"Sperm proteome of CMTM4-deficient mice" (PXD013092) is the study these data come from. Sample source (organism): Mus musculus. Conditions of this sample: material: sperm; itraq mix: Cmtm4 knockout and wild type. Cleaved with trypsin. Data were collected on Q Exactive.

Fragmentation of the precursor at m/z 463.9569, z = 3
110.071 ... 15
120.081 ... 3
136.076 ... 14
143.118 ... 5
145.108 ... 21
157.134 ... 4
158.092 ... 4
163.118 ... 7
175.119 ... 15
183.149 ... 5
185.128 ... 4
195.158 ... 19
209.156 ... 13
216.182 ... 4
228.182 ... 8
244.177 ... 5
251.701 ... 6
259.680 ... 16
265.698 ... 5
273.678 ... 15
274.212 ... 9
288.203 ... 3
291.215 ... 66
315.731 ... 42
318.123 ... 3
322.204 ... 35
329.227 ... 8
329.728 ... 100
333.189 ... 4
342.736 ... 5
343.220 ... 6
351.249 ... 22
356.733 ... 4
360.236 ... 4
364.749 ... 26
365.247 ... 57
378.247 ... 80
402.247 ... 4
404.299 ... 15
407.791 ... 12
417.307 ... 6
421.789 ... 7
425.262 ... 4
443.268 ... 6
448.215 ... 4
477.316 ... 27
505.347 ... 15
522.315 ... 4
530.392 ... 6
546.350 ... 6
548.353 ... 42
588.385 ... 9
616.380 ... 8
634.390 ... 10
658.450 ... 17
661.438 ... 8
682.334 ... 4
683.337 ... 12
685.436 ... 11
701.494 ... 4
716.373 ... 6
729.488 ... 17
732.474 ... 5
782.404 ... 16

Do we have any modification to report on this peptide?
Yes, the following: an iTRAQ 4-plex tag on the N-terminus, an iTRAQ 4-plex tag on K1 and an iTRAQ 4-plex tag on K8.

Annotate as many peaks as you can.
m/z 145.108: intact tag
m/z 209.156: b1(2+)
m/z 273.678: b2(2+)
m/z 291.215: y1
m/z 322.204: b3(2+)
m/z 404.299: y2
m/z 417.307: b1
m/z 443.268: b5(2+)
m/z 505.347: y3
m/z 546.350: b2
m/z 616.380: y4-H2O
m/z 634.390: y4

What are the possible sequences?
* (itraq4)-K(itraq4)EPLETLK(itraq4) | high, 90%